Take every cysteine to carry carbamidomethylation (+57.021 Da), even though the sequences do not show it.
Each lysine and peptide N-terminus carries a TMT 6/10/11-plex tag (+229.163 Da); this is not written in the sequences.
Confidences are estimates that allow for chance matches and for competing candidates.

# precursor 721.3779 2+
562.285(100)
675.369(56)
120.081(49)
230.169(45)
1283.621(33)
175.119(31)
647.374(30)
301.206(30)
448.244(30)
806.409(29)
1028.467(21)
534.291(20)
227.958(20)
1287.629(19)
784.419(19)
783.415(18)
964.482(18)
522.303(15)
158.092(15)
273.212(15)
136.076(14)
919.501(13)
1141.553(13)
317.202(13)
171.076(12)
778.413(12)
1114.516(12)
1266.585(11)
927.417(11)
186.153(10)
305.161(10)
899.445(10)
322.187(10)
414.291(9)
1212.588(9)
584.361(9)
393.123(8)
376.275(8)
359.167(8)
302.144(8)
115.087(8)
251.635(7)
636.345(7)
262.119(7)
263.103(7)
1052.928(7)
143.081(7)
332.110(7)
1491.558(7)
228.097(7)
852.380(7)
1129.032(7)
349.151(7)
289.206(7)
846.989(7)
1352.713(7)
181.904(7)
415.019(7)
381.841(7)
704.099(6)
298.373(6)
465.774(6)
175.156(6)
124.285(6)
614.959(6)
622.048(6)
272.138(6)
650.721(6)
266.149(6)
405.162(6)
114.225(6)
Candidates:
* AITCMLFGGSR | 99%
Chemical formula: C59[13C]4H105N16[15N]O17S2
Calculated monoisotopic mass: 1440.7420 Da
Backbone bonds with an ion: 7 of 10
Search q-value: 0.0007
Species: Drosophila melanogaster
Neutral mass: 1440.741 Da
Residues whose order the peaks leave open: F7-S10
Identified fragments:
675.369,b4
120.081,F immonium
230.169,intact tag
175.119,y1
647.374,a4
301.206,b1
806.409,b5
1028.467,y9
158.092,y1-NH3
273.212,a1
919.501,b6
1141.553,y10
778.413,a5
927.417,y8
414.291,b2
393.123,int. TCM
359.167,y4-NH3
302.144,y3-NH3
636.345,y6
262.119,int. FGG
349.151,int. FGGS
405.162,int. CML

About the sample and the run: Biological source: Drosophila melanogaster. Sample details: material: embryos; time: 18-24 h after egg laying; extract: anti-HA immunoprecipitation; mixed conditions: BRWD3-HA IP and Oregon-R control IP, 3 replicates each. The proteins had been digested by trypsin. Measured on Orbitrap Fusion (HCD).